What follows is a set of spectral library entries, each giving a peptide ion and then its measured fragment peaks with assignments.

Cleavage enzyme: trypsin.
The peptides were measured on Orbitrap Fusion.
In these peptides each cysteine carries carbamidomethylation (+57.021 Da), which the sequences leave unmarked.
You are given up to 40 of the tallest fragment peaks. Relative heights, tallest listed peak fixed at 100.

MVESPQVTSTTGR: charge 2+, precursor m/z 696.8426
> 129.102 3,
> 158.099 14,
> 175.119 3 y1,
> 198.124 3 internal PQ-CO,
> 203.121 84 a2,
> 217.082 5 internal ES,
> 226.119 19 internal PQ,
> 229.118 5 internal VE,
> 231.116 36 b2,
> 268.952 3,
> 283.620 3,
> 287.792 2,
> 325.187 7 internal PQV,
> 333.188 4 y3,
> 345.808 2,
> 360.158 13 b3,
> 407.216 2,
> 434.235 3 y4,
> 447.190 6 b4,
> 458.703 3,
> 465.239 4 y9-NH3++,
> 470.278 3,
> 473.751 35 y9++,
> 513.145 3,
> 513.223 3,
> 517.268 4 y10++,
> 521.267 15 y5,
> 579.456 3,
> 622.315 51 y6,
> 721.383 34 y7,
> 815.315 2,
> 832.415 6 y8-NH3,
> 849.443 12 y8,
> 946.495 100 y9,
> 952.380 3,
> 969.852 3,
> 1033.526 48 y10,
> 1144.557 8 y11-H2O,
> 1162.569 56 y11,
> 1261.635 4 y12
Conf.: 0.99

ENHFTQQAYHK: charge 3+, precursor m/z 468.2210
> 120.081 38 immonium F,
> 129.066 24,
> 129.102 29 y1-H2O,
> 130.086 20 y1-NH3,
> 136.076 31 immonium Y,
> 147.113 27 y1,
> 156.077 32,
> 266.161 56 y2-H2O,
> 283.620 18,
> 284.171 87 y2,
> 285.135 22 internal HF,
> 292.134 25,
> 297.127 26,
> 301.129 61 internal YH,
> 335.146 27,
> 346.114 18,
> 363.141 100 b3-H2O,
> 370.672 23,
> 372.166 34 internal AYH,
> 381.151 46 b3,
> 447.235 53 y3,
> 455.203 23,
> 482.215 46,
> 483.195 25,
> 500.225 16 a4,
> 510.209 62 b4-H2O,
> 518.272 81 y4,
> 528.220 28 b4,
> 566.235 21,
> 567.231 16,
> 593.246 46,
> 594.232 23,
> 611.253 50 b5-H2O,
> 628.274 23,
> 629.313 42,
> 646.337 23,
> 692.322 18,
> 739.310 18 b6-H2O,
> 740.336 38,
> 757.362 18 y6-NH3
Conf.: 0.99

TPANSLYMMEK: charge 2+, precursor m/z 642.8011
> 120.080 54,
> 127.577 24,
> 129.102 70 y1-H2O,
> 130.086 41 y1-NH3,
> 133.042 31,
> 136.076 36 immonium Y,
> 141.102 27 internal PA-CO,
> 151.299 24,
> 153.102 24,
> 156.333 24,
> 161.465 29,
> 165.998 24,
> 169.097 51 internal PA,
> 171.112 79 a2,
> 173.128 47,
> 173.550 55,
> 175.118 38,
> 175.667 24,
> 191.173 27,
> 199.107 97 b2,
> 226.117 29,
> 260.451 28,
> 270.145 39 b3,
> 276.155 51 y2,
> 283.138 32 internal PAN,
> 316.162 37,
> 380.201 31,
> 538.237 38 y4,
> 570.796 35,
> 592.277 65 y10++,
> 653.300 31,
> 701.299 59 y5,
> 793.378 45,
> 814.377 58 y6,
> 839.507 70,
> 897.449 42,
> 901.416 61 y7,
> 1015.464 78 y8,
> 1086.496 100 y9,
> 1290.594 34
Conf.: 0.99

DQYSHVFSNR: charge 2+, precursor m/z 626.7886
> 133.061 36,
> 136.076 11 immonium Y,
> 175.119 15 y1,
> 209.055 5,
> 209.140 5 internal HV-CO,
> 216.098 5 a2,
> 225.098 13 internal SH,
> 226.082 11 b2-H2O,
> 227.066 21 b2-NH3,
> 237.135 8 internal HV,
> 244.093 98 b2,
> 324.166 9 internal SHV,
> 376.194 28 y3,
> 380.198 36 y6++,
> 388.161 8 internal YSH,
> 407.156 15 b3,
> 423.714 23 y7++,
> 487.230 6 internal YSHV,
> 499.193 7,
> 505.247 27 y8++,
> 523.262 100 y4,
> 560.270 16 y9-H2O++,
> 560.763 30 y9-NH3++,
> 574.268 6,
> 574.761 7,
> 603.251 12 a5,
> 609.271 6,
> 613.236 15 b5-H2O,
> 617.784 10 precursor-H2O++,
> 618.279 12 precursor-NH3++,
> 622.331 87 y5,
> 631.248 18 b5,
> 702.321 7 a6,
> 730.315 13 b6,
> 742.363 5 y6-NH3,
> 759.390 71 y6,
> 828.410 7 y7-H2O,
> 829.400 6 y7-NH3,
> 846.422 100 y7,
> 1009.485 63 y8
Conf.: 0.99

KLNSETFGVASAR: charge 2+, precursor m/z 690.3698
> 129.102 66,
> 158.092 4 y1-NH3,
> 175.119 21 y1,
> 197.165 13,
> 198.124 5,
> 202.082 5 internal NS,
> 214.191 4 a2,
> 224.176 8 b2-H2O,
> 225.159 5 b2-NH3,
> 228.134 4 internal LN,
> 242.186 7 b2,
> 311.207 7,
> 316.161 3 y3-NH3,
> 333.188 4 y3,
> 338.217 5 b3-H2O,
> 339.201 6 b3-NH3,
> 356.228 4 b3,
> 404.225 15 y4,
> 503.293 5 y5,
> 560.315 24 y6,
> 672.429 4,
> 673.414 5,
> 681.363 5 precursor-H2O++,
> 681.854 9 precursor-NH3++,
> 707.383 32 y7,
> 764.407 4,
> 790.420 4 y8-H2O,
> 808.430 58 y8,
> 919.463 5 y9-H2O,
> 937.473 29 y9,
> 1006.494 6 y10-H2O,
> 1024.504 52 y10,
> 1120.537 8 y11-H2O,
> 1121.523 15 y11-NH3,
> 1138.547 100 y11,
> 1233.617 4 y12-H2O,
> 1234.606 5 y12-NH3,
> 1251.631 48 y12,
> 1261.623 5,
> 1262.599 6
Conf.: 0.99